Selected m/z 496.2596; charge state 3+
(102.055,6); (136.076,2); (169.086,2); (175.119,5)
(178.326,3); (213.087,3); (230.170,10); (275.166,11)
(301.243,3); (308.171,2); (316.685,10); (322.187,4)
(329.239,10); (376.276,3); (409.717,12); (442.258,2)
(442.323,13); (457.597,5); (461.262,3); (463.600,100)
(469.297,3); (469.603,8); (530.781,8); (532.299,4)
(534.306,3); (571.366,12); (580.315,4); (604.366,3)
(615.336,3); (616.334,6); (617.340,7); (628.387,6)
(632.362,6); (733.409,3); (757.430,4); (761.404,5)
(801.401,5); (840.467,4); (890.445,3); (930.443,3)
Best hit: [TMT6plex]-VLEGET[Phospho]ARFR - firm
Modified residues: a TMT 6/10/11-plex tag on the N-terminus and phosphorylation on T6
Molecular formula: C59[13C]4H105N17[15N]O21P
Calculated monoisotopic mass: 1485.7544 Da
Mass error: +1.7 ppm
Neutral mass: 1485.757 Da
Peak identities: 102.055 (imm. E), 175.119 (y1), 230.170 (whole tag), 275.166 (y4²⁺), 301.243 (a1), 316.685 (y5-H3PO4²⁺), 322.187 (y2), 329.239 (b1), 409.717 (y7-H3PO4²⁺), 442.323 (b2), 461.262 (y3-NH3), 463.600 (precursor-H3PO4³⁺), 530.781 (y9-H3PO4²⁺), 532.299 (y4-NH3), 534.306 (b8-H3PO4²⁺), 571.366 (b3), 628.387 (b4), 632.362 (y5-H3PO4), 757.430 (b5), 761.404 (y6-H3PO4), 840.467 (b6-H3PO4)

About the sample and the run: The biological material was derived from Mus musculus. Digestion enzyme: trypsin. Instrument used: Orbitrap Fusion Lumos.